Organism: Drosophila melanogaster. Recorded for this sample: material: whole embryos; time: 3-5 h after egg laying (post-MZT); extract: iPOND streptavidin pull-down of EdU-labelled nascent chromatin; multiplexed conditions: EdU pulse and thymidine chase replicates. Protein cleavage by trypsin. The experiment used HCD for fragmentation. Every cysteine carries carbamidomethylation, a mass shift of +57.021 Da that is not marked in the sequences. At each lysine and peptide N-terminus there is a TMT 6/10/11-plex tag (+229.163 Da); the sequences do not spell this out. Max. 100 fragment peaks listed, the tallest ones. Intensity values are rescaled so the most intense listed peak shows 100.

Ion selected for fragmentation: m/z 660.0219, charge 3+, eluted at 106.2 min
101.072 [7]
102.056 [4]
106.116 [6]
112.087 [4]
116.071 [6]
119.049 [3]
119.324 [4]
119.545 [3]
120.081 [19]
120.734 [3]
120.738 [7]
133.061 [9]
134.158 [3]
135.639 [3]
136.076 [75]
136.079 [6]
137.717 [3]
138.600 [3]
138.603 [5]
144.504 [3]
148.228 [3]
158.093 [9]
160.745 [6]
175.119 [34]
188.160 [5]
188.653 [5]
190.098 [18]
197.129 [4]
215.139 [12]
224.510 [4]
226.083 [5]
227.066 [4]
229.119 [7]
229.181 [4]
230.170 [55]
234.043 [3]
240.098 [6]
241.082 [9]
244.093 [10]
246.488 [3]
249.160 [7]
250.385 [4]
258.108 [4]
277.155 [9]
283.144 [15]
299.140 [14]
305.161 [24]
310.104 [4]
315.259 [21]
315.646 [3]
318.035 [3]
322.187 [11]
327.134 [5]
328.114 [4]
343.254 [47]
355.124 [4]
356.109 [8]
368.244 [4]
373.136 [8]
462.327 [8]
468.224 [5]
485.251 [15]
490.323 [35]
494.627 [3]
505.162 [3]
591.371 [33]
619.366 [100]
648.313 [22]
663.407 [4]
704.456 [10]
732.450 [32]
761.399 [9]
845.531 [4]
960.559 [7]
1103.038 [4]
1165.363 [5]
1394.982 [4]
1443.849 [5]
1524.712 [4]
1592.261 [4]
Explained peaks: 175.119: y_1, 322.187: y_2, 485.251: y_3, 648.313: y_4, 761.399: y_5, 343.254: b_1, 490.323: b_2, 619.366: b_3, 732.450: b_4, 845.531: b_5, 960.559: b_6, 158.093: y_1-NH3, 305.161: y_2-NH3, 468.224: y_3-NH3, 315.259: a_1, 462.327: a_2, 591.371: a_3, 704.456: a_4, 229.119: int LD, 240.098: int QE-H2O, 244.093: int DQ, 249.160: int IY-CO, 258.108: int QE, 277.155: int IY, 299.140: int YY-CO, 327.134: int YY, 355.124: int DQE-H2O, 373.136: int DQE, 101.072: immonium Q, 102.056: immonium E, 112.087: immonium R-NH3, 120.081: immonium F, 136.076: immonium Y, 230.170: intact tag
Likeliest peptide: LFELLDQEIYYFR, 0.99
Mods: only the fixed ones; Elemental formula: C93[13C]4H141N18[15N]O25; Theoretical neutral mass: 1977.0451 Da; Intensity explained: 74%; Taxon: Drosophila melanogaster; Neutral mass: 1977.044 Da; Order not fixed by the main ion series: Q7-E8